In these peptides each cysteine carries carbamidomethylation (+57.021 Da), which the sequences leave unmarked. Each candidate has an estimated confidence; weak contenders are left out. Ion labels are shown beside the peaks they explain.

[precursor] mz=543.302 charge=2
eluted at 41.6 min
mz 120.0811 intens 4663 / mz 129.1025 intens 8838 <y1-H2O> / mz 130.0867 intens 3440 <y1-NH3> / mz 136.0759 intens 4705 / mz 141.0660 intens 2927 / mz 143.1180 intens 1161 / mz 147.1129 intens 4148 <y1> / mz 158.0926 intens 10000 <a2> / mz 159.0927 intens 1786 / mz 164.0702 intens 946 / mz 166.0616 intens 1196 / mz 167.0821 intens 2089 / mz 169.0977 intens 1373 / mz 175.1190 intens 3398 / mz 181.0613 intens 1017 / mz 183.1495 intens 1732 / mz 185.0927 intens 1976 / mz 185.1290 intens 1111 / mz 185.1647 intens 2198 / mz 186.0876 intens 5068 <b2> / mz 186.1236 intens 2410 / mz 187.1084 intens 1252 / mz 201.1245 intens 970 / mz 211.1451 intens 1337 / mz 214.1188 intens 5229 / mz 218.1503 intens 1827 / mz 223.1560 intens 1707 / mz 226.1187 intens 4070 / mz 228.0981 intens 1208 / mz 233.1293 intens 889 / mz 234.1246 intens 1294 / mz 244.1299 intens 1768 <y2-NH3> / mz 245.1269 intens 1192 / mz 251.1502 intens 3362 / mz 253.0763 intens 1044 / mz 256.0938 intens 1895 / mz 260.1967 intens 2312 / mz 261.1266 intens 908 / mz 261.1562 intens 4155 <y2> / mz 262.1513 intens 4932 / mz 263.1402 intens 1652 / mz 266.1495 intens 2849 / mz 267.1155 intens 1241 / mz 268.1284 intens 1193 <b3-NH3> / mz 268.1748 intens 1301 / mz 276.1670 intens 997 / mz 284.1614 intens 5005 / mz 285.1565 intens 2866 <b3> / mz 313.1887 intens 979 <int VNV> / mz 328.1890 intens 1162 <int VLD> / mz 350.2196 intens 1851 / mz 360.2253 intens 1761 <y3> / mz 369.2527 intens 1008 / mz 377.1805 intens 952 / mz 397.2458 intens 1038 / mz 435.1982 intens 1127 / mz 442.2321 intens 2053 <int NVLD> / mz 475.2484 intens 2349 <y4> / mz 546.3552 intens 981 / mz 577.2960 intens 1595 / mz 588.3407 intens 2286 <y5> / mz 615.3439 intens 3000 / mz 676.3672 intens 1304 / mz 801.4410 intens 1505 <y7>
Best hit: NAVNVLDVNK
Confidence in the match: 99%
Bonds covered: 7 of 9
Order not shown by the fragments: N1-A2, N4-V5

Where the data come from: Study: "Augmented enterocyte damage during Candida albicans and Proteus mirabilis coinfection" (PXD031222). The study's record names Candida albicans and Proteus mirabilis HI4320. The sample: strain: HI4320; medium: KBM cell culture medium; treatment: none (unconditioned medium); time: 5 h. The digesting enzyme was trypsin. The instrument was Q Exactive HF.